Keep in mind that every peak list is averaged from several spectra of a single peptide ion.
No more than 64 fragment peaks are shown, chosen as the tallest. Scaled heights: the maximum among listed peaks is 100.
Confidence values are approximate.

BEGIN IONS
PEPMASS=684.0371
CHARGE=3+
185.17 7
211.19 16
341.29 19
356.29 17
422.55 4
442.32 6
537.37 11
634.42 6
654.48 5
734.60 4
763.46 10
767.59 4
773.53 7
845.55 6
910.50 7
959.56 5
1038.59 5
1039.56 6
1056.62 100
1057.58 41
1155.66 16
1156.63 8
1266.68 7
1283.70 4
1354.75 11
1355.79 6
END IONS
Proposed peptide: VQLLEIAQVPDAHVNEFK
ID confidence: 99%
Modified residues: none | Matched intensity: 80% | Order not shown by the fragments: V1-L3, L4-E5, D11-A12, H13-V14, N15-K18
Assigned peaks: 211.19 b2-NH3 | 341.29 b3 | 537.37 y4 | 734.60 y13²⁺ | 767.59 b7 | 773.53 y6 | 959.56 y8 | 1038.59 y9-H2O | 1039.56 y9-NH3 | 1056.62 y9 | 1057.58 y9 M+1 | 1155.66 y10 | 1156.63 y10 M+1 | 1266.68 y11-NH3 | 1283.70 y11 | 1354.75 y12 | 1355.79 y12 M+1

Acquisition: Derived from Zea mays. Fragmentation type: HCD. Fragment m/z values are accurate only to about 0.5.